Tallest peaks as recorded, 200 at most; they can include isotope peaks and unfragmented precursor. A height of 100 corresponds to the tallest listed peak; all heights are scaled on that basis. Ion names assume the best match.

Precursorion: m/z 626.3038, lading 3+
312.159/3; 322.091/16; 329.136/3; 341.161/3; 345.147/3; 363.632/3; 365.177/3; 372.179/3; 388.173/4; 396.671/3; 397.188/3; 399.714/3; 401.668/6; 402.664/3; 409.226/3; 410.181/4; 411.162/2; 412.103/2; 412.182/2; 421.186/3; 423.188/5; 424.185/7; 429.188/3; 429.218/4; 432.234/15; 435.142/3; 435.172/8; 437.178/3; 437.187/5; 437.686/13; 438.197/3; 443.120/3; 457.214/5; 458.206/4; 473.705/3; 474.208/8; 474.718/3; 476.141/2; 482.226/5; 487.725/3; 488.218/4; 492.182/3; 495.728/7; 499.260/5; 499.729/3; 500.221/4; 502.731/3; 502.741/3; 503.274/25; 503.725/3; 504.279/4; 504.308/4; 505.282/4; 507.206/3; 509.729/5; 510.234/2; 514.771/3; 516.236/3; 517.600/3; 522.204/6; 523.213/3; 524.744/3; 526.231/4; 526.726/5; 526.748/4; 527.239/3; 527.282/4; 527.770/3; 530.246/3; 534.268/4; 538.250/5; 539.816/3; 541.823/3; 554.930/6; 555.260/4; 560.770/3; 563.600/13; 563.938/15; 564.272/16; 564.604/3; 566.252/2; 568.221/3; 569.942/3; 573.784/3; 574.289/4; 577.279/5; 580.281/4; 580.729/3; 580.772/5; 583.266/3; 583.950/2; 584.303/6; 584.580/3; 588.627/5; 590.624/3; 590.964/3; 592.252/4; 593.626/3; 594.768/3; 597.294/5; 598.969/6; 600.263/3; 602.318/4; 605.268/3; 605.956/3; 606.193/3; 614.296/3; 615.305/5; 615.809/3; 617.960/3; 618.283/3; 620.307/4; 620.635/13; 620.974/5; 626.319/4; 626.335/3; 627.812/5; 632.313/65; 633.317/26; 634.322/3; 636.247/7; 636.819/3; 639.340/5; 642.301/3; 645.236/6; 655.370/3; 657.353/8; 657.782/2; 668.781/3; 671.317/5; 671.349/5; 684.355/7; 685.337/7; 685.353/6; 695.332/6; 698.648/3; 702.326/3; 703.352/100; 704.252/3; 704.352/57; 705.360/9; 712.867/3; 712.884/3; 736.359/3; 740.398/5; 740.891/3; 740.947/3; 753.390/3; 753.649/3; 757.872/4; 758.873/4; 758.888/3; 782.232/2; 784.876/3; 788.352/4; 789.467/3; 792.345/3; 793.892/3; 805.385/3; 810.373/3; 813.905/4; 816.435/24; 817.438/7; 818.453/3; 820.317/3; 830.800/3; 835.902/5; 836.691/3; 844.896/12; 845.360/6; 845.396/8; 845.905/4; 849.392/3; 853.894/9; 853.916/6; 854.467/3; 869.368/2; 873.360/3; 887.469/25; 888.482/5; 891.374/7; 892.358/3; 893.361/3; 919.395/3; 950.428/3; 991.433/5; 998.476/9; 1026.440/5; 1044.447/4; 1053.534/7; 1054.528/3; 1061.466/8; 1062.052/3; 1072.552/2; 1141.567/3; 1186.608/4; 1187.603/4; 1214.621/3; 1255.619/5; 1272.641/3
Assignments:
- 322.09: internal C[Propionamide]M[Oxidation]
- 399.71: y7-18(2+)
- 432.23: y3
- 435.17: internal C[Propionamide]M[Oxidation]L
- 503.27: y4
- 504.28: y4 iso1
- 522.20: internal C[Propionamide]M[Oxidation]LS
- 527.28: y10-18(2+)
- 527.77: y10-17(2+)
- 577.28: a5
- 584.30: y11-18(2+)
- 605.27: b5
- 614.30: y5-18
- 620.31: p-18(3+)
- 620.64: p-17(3+)
- 620.97: p-17(3+) iso1
- 632.31: y5
- 633.32: y5 iso1
- 634.32: y5 iso2
- 636.82: y12(2+)
- 684.36: y13-18(2+)
- 685.34: y6-18
- 703.35: y6
- 704.35: y6 iso1
- 705.36: y6 iso2
- 757.87: y14-18(2+)
- 788.35: b7-18
- 816.44: y7
- 817.44: y7 iso1
- 844.90: y15-18(2+)
- 845.40: y15-18(2+) iso1
- 853.89: y15(2+)
- 887.47: y8
- 1044.45: b10-17
- 1053.53: y10-18
- 1061.47: b10
- 1255.62: y12-17
- 1272.64: y12
Top candidate: AVC[Propionamide]M[Oxidation]LSNTT[Dehydrated]AIAEAWAR (very weak); or AVC[Propionamide]M[Oxidation]LSNT[Dehydrated]TAIAEAWAR (very weak); or AVC[Propionamide]M[Oxidation]LS[Dehydrated]NTTAIAEAWAR (very weak)

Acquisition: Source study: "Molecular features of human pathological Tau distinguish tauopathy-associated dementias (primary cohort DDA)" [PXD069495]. The sample originates from Homo sapiens. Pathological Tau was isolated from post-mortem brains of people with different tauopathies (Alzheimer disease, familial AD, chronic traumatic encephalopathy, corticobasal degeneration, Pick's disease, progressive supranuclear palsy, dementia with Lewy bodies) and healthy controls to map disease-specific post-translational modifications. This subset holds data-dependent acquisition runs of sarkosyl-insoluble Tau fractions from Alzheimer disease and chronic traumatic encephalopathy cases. Conditions of this sample: material: cerebral cortex; clinical group: chronic traumatic encephalopathy; extract: sarkosyl-insoluble fraction. The proteins were cleaved with trypsin. The spectra were recorded on timsTOF Pro.